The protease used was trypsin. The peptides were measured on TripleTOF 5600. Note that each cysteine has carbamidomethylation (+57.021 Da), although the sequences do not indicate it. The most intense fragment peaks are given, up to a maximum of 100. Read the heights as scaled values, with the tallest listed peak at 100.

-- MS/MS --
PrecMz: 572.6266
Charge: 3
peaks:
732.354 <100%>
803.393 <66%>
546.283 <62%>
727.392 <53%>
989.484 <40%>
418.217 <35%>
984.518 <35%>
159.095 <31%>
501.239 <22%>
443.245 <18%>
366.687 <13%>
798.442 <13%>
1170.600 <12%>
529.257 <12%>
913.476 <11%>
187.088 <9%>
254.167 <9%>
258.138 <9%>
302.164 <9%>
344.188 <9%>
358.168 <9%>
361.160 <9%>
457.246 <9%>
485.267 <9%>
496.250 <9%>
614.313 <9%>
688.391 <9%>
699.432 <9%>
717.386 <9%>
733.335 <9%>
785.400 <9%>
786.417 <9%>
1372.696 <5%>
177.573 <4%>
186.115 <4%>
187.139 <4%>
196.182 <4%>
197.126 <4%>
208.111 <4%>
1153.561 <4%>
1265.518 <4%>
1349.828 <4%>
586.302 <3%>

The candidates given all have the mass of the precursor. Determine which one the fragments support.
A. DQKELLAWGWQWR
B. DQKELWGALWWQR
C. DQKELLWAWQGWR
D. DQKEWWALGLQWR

C
Counting the matched b and y ions gives 8 for A, 2 for B, 13 for C and 3 for D.

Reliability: confident
Assignments: 732.354 -> y5; 803.393 -> y6; 546.283 -> y4; 727.392 -> b6; 989.484 -> y7; 418.217 -> y3; 984.518 -> b8; 501.239 -> b4; 366.687 -> y5^2; 1170.600 -> b9; 529.257 -> y4-17; 913.476 -> b7; 344.188 -> a3; 358.168 -> y5-17^2; 457.246 -> b7^2; 614.313 -> b5; 1153.561 -> b9-17